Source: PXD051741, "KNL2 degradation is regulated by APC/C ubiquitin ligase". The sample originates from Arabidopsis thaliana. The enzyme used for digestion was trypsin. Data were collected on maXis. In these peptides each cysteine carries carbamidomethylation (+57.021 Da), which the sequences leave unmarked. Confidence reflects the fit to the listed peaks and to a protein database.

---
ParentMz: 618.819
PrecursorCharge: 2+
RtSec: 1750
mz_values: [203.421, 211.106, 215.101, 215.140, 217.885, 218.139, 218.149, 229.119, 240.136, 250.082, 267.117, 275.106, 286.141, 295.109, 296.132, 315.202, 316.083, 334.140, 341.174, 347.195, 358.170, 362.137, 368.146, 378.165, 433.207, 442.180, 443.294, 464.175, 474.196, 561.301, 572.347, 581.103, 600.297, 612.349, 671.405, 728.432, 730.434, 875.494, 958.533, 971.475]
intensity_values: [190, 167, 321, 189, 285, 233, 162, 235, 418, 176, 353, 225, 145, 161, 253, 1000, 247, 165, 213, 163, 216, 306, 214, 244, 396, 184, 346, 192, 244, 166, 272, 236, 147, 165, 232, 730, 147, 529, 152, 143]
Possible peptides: {"DVM[Oxidation]FGVEKPAK": "99%"}
Formula: C55H89N13O17S
Monoisotopic mass: 1235.6220 Da
Intensity explained: 55%
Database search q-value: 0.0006
Precursor neutral mass: 1235.623 Da
Residues the ladder does not order: A10-K11
Fragment matches:
- 211.106: int(VE-18)
- 215.101: b2
- 218.149: y2
- 229.119: int(VE)
- 267.117: int(M[Oxidation]F-28)
- 286.141: int(GVE)
- 295.109: int(M[Oxidation]F)
- 315.202: y3
- 334.140: a3
- 362.137: b3
- 433.207: int(FGVE)
- 443.294: y4
- 561.301: y10^2+
- 572.347: y5
- 671.405: y6
- 728.432: y7
- 875.494: y8
- 958.533: y9-64